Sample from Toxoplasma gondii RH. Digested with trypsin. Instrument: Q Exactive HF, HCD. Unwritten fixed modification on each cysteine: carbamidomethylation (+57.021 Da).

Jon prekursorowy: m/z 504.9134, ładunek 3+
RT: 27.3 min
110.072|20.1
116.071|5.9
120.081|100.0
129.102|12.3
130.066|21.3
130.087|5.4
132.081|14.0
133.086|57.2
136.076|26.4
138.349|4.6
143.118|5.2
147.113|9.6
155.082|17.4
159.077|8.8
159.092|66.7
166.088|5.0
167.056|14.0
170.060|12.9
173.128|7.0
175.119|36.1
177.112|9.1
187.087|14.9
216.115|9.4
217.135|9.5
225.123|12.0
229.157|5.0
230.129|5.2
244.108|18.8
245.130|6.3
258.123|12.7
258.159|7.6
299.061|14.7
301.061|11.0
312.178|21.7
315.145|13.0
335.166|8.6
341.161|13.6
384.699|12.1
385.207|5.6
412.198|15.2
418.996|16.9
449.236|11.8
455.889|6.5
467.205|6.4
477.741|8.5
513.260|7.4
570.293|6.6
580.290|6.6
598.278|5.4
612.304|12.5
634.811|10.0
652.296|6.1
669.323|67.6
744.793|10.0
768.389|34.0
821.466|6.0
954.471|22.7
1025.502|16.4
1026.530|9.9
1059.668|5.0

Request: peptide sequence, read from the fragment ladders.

The precursor m/z of 504.9134 at charge 3+ translates to a neutral mass of 1511.718 Da.

y series (read from the C-terminus; start 19.018, water plus a proton):
y1 175.119: +156.101 = R
y2 312.178: +137.059 = H
y3 449.236: +137.058 = H
y4 612.304: +163.068 = Y
y5 669.323: +57.019 = G
y6 768.389: +99.066 = V
y7 954.471: +186.082 = W
y8 1025.502: +71.031 = A
Between the last y ion and the whole peptide (MH+): 487.22 = a gap (residues unknown)

Putting the steps together: <gap 487.22>AWVGYHHR. This is not a full sequence.

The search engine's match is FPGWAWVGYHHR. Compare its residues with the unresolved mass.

FPGW accounts for the 487.22 gap (calc. 487.222).
The peptide's calculated mass is 1511.721 Da.

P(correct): 0.99
Annotated peaks:
m/z 110.072: imm H
m/z 120.081: imm F
m/z 136.076: imm Y
m/z 155.082: internal-PG
m/z 159.092: imm W
m/z 175.119: y1
m/z 216.115: internal-GW-CO
m/z 217.135: a2
m/z 225.123: y3(2+)
m/z 230.129: internal-WA-CO
m/z 244.108: internal-GW
m/z 245.130: b2
m/z 258.123: internal-WA
m/z 312.178: y2
m/z 315.145: internal-GWA
m/z 335.166: y5(2+)
m/z 341.161: internal-PGW
m/z 384.699: y6(2+)
m/z 412.198: internal-PGWA
m/z 449.236: y3
m/z 477.741: y7(2+)
m/z 513.260: y8(2+)
m/z 598.278: internal-PGWAW
m/z 612.304: y4
m/z 634.811: y10(2+)
m/z 652.296: y5-NH3
m/z 669.323: y5
m/z 768.389: y6
m/z 954.471: y7
m/z 1025.502: y8